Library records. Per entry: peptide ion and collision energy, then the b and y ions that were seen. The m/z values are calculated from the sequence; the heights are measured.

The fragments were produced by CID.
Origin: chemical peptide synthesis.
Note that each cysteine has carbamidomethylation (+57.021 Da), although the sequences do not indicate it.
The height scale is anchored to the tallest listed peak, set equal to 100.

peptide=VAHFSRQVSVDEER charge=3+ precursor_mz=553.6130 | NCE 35
175.1190 3 y1
304.1616 14 y2
308.1717 14 b3
413.7196 14 b7²⁺
433.2041 11 y3
455.2401 6 b4
463.2538 28 b8²⁺
506.7698 14 b9²⁺
542.2722 28 b5
548.2311 14 y4
602.7994 36 y10²⁺
613.8174 8 b11²⁺
647.2995 8 y5
676.3337 100 y11²⁺
678.3387 28 b12²⁺
734.3315 19 y6
742.8600 6 b13²⁺
744.8631 22 y12²⁺
780.3817 8 y13²⁺
961.4585 3 y8

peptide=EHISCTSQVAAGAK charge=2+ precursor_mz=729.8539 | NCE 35
267.1088 17 b2
275.1714 6 y3
346.2085 9 y4
380.1928 27 b3
417.2456 14 y5
467.2249 7 b4
516.3140 9 y6
592.7719 1 b11²⁺
596.8032 13 y12²⁺
627.2555 6 b5
644.3726 6 y7
656.8011 2 b13²⁺
665.3326 16 y13²⁺
815.3352 2 b7
832.4523 25 y9
943.3938 4 b8
992.4830 23 y10
1042.4623 5 b9
1079.5150 100 y11
1113.4994 7 b10
1184.5365 6 b11
1192.5990 54 y12
1312.5950 4 b13

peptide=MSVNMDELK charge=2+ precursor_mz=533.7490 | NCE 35
219.0798 9 b2
260.1969 11 y2
318.1482 5 b3
389.2395 7 y3
424.7128 5 y7²⁺
432.1911 6 b4
468.2288 4 y8²⁺
504.2664 18 y4
563.2316 3 b5
635.3069 20 y5
678.2585 8 b6
749.3498 100 y6
807.3011 9 b7
848.4182 42 y7
920.3852 3 b8
935.4503 50 y8

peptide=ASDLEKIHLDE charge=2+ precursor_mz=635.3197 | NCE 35
263.0874 10 y2
274.1034 13 b3
313.6609 2 y5²⁺
376.1714 11 y3
377.7083 2 y6²⁺
387.1874 6 b4
442.2296 1 y7²⁺
447.7376 24 b8²⁺
498.7717 18 y8²⁺
504.2797 53 b9²⁺
513.2303 39 y4
516.2300 15 b5
556.2852 45 y9²⁺
561.7931 100 b10²⁺
599.8011 34 y10²⁺
626.3144 37 y5
644.3250 5 b6
754.4094 36 y6
757.4091 36 b7
883.4520 37 y7
894.4680 48 b8
996.5360 12 y8
1007.5520 21 b9
1111.5630 6 y9
1122.5790 2 b10

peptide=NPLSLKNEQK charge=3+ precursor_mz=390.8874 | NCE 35
212.1030 2 b2
259.6321 1 y4²⁺
275.1714 3 y2
323.6796 4 y5²⁺
325.1870 2 b3
327.2027 1 b6²⁺
380.2216 100 y6²⁺
384.2242 10 b7²⁺
423.7376 20 y7²⁺
448.7455 3 b8²⁺
480.2797 12 y8²⁺
512.7747 2 b9²⁺
518.2569 4 y4
528.8060 34 y9²⁺

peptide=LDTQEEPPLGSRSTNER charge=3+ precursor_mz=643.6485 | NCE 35
229.1183 2 b2
330.1660 2 b3
453.7230 4 y8²⁺
458.2245 2 b4
558.7914 2 y10²⁺
587.2672 7 b5
606.2842 4 y5
607.3178 100 y11²⁺
671.8391 53 y12²⁺
716.3098 11 b6
736.3604 71 y13²⁺
800.3897 17 y14²⁺
850.9136 18 y15²⁺
908.4270 8 y16²⁺

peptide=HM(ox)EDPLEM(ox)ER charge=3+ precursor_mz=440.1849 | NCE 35
175.1190 6 y1
226.1021 2 y3²⁺
265.0892 3 b4²⁺
290.6234 13 y4²⁺
304.1616 5 y2
313.6156 36 b5²⁺
347.1654 2 y5²⁺
370.1576 51 b6²⁺
395.6918 16 y6²⁺
434.6789 7 b7²⁺
451.1969 27 y3
453.2053 1 y7²⁺
508.1966 10 b8²⁺
529.1711 19 b4
572.7179 3 b9²⁺
580.2396 100 y4
626.2239 65 b5
693.3236 2 y5
739.3079 12 b6
790.3763 1 y6

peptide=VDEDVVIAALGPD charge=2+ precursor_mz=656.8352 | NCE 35
231.0975 9 y2
288.1190 11 y3
344.1452 3 b3
401.2031 17 y4
459.1722 6 b4
472.2402 26 y5
543.2773 100 y6
558.2406 28 b5
755.4298 22 y8
770.3931 90 b7
841.4302 24 b8
912.4673 13 b9
1025.5514 13 b10
1082.5729 7 b11

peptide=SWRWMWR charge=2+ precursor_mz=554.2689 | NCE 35
175.1190 23 y1
274.1186 23 b2
361.1983 21 y2
430.2197 26 b3
467.2130 8 b6²⁺
492.2387 26 y3
510.7529 21 y6²⁺
616.2991 10 b4
678.3181 100 y4
747.3395 51 b5
933.4188 62 b6

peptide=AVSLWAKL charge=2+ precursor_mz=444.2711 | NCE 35
132.1019 6 y1
171.1128 24 b2
258.1448 6 b3
260.1969 9 y2
331.2340 12 y3
359.2183 6 y6²⁺
371.2289 9 b4
378.7238 21 b7²⁺
408.7525 6 y7²⁺
517.3133 24 y4
557.3082 9 b5
628.3453 15 b6
630.3973 9 y5
717.4294 100 y6
756.4403 35 b7

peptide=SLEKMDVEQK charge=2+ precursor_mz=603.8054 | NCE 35
201.1234 13 b2
275.1714 25 y2
330.1660 8 b3
375.1786 6 y6²⁺
402.2020 5 b7²⁺
404.2140 9 y3
439.2260 21 y7²⁺
458.2609 7 b4
503.2824 87 y4
530.7526 4 b9²⁺
560.2894 9 y9²⁺
589.3014 16 b5
618.3093 37 y5
704.3284 60 b6
749.3498 100 y6
803.3968 23 b7
877.4448 59 y7
932.4393 50 b8
1006.4874 42 y8
1060.4979 19 b9

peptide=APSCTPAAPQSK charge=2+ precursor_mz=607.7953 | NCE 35
234.1448 5 y2
256.1292 3 b3
362.2034 2 y3
400.2191 1 y8²⁺
416.1598 9 b4
459.2562 59 y4
517.2075 20 b5
523.7504 4 y10²⁺
530.2933 11 y5
572.2768 62 y11²⁺
601.3304 5 y6
685.2974 6 b7
698.3832 100 y7
756.3345 28 b8
799.4308 32 y8
959.4615 9 y9
981.4459 7 b10
1046.4935 23 y10
1068.4779 5 b11

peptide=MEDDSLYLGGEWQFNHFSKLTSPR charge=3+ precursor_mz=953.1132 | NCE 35
287.1714 2 y5²⁺
359.2037 2 y3
376.1173 3 b3
460.2514 3 y4
491.1442 4 b4
536.7985 3 y9²⁺
573.3355 4 y5
578.1763 2 b5
593.8200 3 y10²⁺
667.3542 7 y11²⁺
691.2603 4 b6
701.4304 3 y6
731.3835 5 y12²⁺
788.4625 7 y7
824.4232 23 y13²⁺
854.3237 6 b7
888.9445 8 y14²⁺
917.4552 27 y15²⁺
935.5309 21 y8
945.9659 13 y16²⁺
967.4077 2 b8
1002.5079 84 y17²⁺
1024.4292 3 b9
1072.5898 4 y9
1084.0397 100 y18²⁺
1140.5817 25 y19²⁺
1143.0021 2 b19²⁺
1184.0977 24 y20²⁺
1186.6327 4 y10
1210.4933 2 b11
1241.6111 14 y21²⁺
1293.5839 2 b22²⁺
1299.1246 38 y22²⁺
1333.7012 4 y11
1342.1104 1 b23²⁺
1363.6459 7 y23²⁺

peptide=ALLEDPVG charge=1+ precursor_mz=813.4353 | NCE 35
272.1605 28 y3
298.2125 8 b3
387.1874 22 y4
427.2551 5 b4
516.2300 7 y5
542.2820 83 b5
629.3141 17 y6
639.3348 10 b6
738.4033 100 b7